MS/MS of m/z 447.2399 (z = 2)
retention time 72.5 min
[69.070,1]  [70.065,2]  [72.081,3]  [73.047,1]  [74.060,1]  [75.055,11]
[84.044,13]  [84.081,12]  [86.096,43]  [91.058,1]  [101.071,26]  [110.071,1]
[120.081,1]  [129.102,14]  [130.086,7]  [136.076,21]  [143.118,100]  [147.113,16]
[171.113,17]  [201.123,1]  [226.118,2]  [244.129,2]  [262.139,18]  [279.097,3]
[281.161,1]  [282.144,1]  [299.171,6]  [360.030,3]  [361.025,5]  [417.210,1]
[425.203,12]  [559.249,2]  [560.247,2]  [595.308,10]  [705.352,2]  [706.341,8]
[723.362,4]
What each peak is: Q-NH3 immonium = 84.044, K-NH3 immonium = 84.081, L/I immonium = 86.096, Q immonium = 101.071, y1-H2O = 129.102, y1-NH3 = 130.086, Y immonium = 136.076, a2 = 143.118, y1 = 147.113, b2 = 171.113, y2-H2O = 244.129, y2 = 262.139, int. YD = 279.097, b3-H2O = 281.161, b3-NH3 = 282.144, b3 = 299.171, y3 = 425.203, y5 = 595.308, y6-H2O = 705.352, y6-NH3 = 706.341, y6 = 723.362
ID: GIQGLYDK
Probability: 0.99
Molecular formula: C40H64N10O13 | Monoisotopic mass: 892.4654 Da | Matched intensity: 89% | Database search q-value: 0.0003 | Neutral mass: 892.465 Da | Stretches of unproven order: G1-I2, G4-L5

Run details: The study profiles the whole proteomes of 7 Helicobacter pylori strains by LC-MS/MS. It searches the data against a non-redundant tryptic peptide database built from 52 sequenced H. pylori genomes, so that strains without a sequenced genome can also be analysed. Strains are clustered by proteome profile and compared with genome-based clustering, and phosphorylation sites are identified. Protein digestion was performed with trypsin.